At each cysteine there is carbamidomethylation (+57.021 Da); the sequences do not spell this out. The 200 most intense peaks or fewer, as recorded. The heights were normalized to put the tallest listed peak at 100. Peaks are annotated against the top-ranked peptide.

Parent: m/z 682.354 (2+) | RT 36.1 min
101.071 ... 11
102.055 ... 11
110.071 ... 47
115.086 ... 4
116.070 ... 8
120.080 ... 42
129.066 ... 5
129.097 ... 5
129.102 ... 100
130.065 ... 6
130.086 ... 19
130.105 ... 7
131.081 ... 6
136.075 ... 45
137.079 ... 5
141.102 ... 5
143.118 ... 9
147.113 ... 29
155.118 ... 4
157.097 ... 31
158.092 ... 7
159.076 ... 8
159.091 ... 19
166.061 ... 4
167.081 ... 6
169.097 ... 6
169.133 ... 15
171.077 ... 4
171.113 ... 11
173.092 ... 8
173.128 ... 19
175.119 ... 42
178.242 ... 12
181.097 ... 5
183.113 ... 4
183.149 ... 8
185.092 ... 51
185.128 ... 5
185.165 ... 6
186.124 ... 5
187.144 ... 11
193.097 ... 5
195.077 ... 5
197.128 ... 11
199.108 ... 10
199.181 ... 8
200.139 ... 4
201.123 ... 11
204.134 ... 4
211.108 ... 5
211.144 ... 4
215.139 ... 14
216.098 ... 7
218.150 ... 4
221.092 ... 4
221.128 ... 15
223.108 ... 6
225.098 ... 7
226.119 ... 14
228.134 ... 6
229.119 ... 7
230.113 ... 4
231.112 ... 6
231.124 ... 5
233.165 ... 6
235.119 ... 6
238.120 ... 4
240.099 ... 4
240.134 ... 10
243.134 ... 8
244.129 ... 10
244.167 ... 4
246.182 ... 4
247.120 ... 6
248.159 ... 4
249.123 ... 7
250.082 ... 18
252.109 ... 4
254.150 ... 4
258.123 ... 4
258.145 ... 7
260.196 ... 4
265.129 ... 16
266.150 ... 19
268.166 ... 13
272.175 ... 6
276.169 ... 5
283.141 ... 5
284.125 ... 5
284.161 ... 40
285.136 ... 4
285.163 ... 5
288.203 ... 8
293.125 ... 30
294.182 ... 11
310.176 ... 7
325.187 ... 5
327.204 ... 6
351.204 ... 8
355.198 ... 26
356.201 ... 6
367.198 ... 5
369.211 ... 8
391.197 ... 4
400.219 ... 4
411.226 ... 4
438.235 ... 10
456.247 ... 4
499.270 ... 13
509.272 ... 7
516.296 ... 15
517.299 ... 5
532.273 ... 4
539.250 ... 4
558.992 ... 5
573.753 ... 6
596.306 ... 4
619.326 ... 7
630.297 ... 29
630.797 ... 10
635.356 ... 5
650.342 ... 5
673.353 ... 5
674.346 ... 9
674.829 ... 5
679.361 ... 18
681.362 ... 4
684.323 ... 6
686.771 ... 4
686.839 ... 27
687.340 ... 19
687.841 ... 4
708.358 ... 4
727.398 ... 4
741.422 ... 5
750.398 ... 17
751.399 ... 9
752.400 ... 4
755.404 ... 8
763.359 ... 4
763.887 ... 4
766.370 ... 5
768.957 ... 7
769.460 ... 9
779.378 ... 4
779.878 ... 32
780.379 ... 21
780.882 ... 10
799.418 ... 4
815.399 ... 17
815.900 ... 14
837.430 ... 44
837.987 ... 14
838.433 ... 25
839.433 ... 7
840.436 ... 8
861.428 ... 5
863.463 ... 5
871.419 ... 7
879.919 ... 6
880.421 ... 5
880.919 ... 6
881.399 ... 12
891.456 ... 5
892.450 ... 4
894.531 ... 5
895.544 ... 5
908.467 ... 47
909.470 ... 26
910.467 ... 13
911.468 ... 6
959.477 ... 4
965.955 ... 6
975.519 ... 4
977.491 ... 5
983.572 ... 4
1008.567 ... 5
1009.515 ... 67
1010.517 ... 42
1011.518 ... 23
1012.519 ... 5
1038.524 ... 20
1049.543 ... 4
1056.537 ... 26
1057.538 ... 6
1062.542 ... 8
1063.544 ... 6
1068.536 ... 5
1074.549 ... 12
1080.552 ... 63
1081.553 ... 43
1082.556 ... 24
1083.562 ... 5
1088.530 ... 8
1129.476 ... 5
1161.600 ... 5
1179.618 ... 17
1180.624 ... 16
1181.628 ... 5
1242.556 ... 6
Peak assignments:
175.119	y1+
516.296	y4+
679.361	y5+
750.398	y6+
837.430	y7+
908.467	y8+
1009.515	y9+
1080.552	y10+
1179.618	y11+
185.092	b2+
284.161	b3+
355.198	b4+
456.247	b5+
158.092	y1-NH3+
499.270	y4-NH3+
1062.542	y10-H2O+
1161.600	y11-H2O+
167.081	b2-H2O+
266.150	b3-H2O+
438.235	b5-H2O+
509.272	b6-H2O+
596.306	b7-H2O+
157.097	a2+
327.204	a4+
673.353	precursor-H2O++
226.119	int ATA-H2O
230.113	int ASA
244.129	int ATA
268.166	int PVA
369.211	int PVAT
136.075	imm Y
137.079	imm Y M+1
285.163	b3+ M+1
356.201	b4+ M+1
517.299	y4+ M+1
751.399	y6+ M+1
752.400	y6+ M+2
838.433	y7+ M+1
839.433	y7+ M+2
909.470	y8+ M+1
910.467	y8+ M+2
911.468	y8+ M+3
1010.517	y9+ M+1
1011.518	y9+ M+2
1012.519	y9+ M+3
1063.544	y10-H2O+ M+1
1081.553	y10+ M+1
1082.556	y10+ M+2
1083.562	y10+ M+3
1180.624	y11+ M+1
1181.628	y11+ M+2
Putative IDs:
1. SPVATASAYPLMR [99%]
Mods: none; Molecular formula: C60H98N16O18S; Calculated monoisotopic mass: 1362.6966 Da; Cleavages seen: 9 of 12; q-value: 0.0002; Protein's organism: Prevotella intermedia; Peptide ends: one end was not made by the enzyme

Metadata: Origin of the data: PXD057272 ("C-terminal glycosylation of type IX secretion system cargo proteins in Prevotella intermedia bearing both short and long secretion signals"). The material is from Prevotella intermedia ATCC 25611 = DSM 20706. Experimental condition: strain: ATCC 25611; medium: brain-heart infusion and tryptic soy broth with hemin, vitamin K and cysteine; time: 24 h growth. The digest was prepared with trypsin. The mass spectrometer used for acquisition was Orbitrap Fusion Lumos.